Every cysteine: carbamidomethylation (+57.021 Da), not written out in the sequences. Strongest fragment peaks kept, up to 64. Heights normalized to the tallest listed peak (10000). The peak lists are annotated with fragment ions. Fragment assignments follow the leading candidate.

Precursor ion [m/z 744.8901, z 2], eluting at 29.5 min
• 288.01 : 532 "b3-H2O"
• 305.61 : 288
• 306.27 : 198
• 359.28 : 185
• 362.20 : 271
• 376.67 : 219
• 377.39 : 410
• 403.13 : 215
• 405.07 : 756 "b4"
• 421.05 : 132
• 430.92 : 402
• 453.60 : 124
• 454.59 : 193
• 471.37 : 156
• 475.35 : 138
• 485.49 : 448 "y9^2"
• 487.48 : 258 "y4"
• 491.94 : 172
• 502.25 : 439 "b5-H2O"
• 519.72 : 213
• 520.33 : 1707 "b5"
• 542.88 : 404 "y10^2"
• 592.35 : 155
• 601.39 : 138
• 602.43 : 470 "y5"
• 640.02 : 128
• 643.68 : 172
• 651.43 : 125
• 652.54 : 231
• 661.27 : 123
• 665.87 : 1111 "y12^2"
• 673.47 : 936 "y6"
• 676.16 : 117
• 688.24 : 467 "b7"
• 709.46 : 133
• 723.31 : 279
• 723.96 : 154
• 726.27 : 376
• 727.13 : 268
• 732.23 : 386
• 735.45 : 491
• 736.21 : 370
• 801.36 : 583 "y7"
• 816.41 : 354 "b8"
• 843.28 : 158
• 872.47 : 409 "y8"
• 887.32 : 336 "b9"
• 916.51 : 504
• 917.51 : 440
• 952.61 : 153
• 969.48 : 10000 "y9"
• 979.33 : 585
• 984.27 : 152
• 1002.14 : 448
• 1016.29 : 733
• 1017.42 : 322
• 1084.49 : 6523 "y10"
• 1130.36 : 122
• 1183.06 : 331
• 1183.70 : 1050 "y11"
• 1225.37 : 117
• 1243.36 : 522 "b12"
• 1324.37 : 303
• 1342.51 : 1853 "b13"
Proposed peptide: ASFVDPAQADQLVK (high)
Molecular formula: C66H105N17O22; Theoretical neutral mass: 1487.7620 Da; Share of listed intensity explained: 72%; Cleavages seen: 11 of 13; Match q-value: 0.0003; Protein match: Cellulosome-anchoring protein (ancA_4, A0A136WF80); Residues: 454-467; Taxon: Anaerotignum neopropionicum; Residues whose order the peaks leave open: A1-S2, Q11-L12

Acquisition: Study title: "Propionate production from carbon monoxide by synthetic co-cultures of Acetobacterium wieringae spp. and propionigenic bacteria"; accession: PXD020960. The study covers Acetobacterium wieringae and Anaerotignum neopropionicum DSM 3847. Enzyme used for proteolysis: trypsin. Tandem mass spectra were obtained on LTQ Orbitrap by means of CID fragmentation. Fragment m/z values are accurate only to about 0.5.